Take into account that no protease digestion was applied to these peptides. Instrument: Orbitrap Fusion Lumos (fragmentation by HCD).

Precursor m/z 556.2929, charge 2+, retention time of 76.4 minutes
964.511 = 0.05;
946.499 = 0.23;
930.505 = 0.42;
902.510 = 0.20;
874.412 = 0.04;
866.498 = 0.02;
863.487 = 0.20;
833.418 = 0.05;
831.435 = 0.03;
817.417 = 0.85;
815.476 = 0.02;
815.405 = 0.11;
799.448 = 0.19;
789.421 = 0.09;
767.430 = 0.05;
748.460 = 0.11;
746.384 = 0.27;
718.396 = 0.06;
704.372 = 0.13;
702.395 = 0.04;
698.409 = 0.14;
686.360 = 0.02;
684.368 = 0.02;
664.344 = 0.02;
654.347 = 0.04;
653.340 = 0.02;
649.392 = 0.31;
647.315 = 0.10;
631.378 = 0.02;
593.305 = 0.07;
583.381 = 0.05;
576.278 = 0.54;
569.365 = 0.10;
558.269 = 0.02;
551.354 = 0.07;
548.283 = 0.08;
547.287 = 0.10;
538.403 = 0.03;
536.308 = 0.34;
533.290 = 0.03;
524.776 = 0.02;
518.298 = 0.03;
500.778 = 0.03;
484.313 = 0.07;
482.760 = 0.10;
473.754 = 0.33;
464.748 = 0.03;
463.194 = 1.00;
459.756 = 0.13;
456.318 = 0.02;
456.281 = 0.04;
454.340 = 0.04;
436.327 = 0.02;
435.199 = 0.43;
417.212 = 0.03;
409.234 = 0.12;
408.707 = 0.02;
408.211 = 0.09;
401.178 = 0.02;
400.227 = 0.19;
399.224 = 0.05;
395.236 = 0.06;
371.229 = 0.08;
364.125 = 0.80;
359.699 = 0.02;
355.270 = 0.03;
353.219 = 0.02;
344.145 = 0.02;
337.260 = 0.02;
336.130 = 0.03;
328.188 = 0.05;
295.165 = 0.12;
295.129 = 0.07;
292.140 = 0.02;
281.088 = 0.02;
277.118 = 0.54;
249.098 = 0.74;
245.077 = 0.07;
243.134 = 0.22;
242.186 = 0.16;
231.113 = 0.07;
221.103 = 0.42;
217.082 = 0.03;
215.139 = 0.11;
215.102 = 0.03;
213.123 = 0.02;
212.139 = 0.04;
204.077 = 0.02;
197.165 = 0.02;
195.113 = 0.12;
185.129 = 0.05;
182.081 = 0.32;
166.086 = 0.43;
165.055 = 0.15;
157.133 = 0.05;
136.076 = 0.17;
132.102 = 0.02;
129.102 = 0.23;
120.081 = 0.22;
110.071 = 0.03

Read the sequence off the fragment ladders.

With a charge of 2+, the precursor at m/z 556.2929 amounts to 1110.571 Da as a neutral molecule.

We read the y series from the C-terminus, starting from water plus a proton (19.018):
y1 166.086: +147.068 = F
y2 295.129: +129.043 = E
y3 408.211: +113.082 = L/I
y4 536.308: +128.097 = K
y5 649.392: +113.084 = L/I
y6 748.460: +99.068 = V
y7 863.487: +115.027 = D
Interval from the last y ion to the full peptide (MH+): 248.09 = a gap that may be M(+15.99) + T (this step gives no order)

With a proton (1.007) as the starting point, the b ladder from the N-terminus reads:
b2 249.098: +248.091 = a gap that may be M(+15.99) + T (this step gives no order)
b3 364.125: +115.027 = D
b4 463.194: +99.069 = V
b5 576.278: +113.084 = L/I
b6 704.372: +128.094 = K
b8 946.499: +242.127 = a gap that may be E + L/I, or K + N (this step gives no order)
From: last b ion; to: whole peptide (MH+ - H2O); difference: 147.07 = F

Partial sequence: [248.091]DVLKLEF. L is written for L/I.

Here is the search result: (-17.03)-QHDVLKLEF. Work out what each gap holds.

248.091: (-17.03)-QH, 248.091 by calculation
Calculated mass 1110.571 Da; observed 1110.571 Da.

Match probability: 99%
Assignments: 463.194 (b4); 364.125 (b3); 249.098 (b2); 576.278 (b5); 277.118 (y2-18); 435.199 (a4); 166.086 (y1); 221.103 (a2); 536.308 (y4); 473.754 (b8(2+)); 649.392 (y5); 946.499 (b8); 120.081 (imm(F)); 243.134 (internal LE); 863.487 (y7); 400.227 (b7-18(2+)); 799.448 (b7-18); 242.186 (internal LK); 704.372 (b6); 409.234 (b7(2+)); 748.460 (y6); 215.139 (internal LE-28); 547.287 (parent-18(2+)); 408.211 (y3); 371.229 (internal KLE); 548.283 (a5); 484.313 (internal LKLE); 295.129 (y2); 328.188 (internal DVL); 454.340 (internal VLKL); 456.281 (internal DVLK); 500.778 (y8(2+)); 355.270 (internal LKL); 518.298 (y4-18); 110.071 (imm(H)); 336.130 (a3); 215.102 (internal DV); 464.748 (b8-18(2+)); 558.269 (b5-18); 631.378 (y5-18); 353.219 (internal KLE-18); 686.360 (b6-18)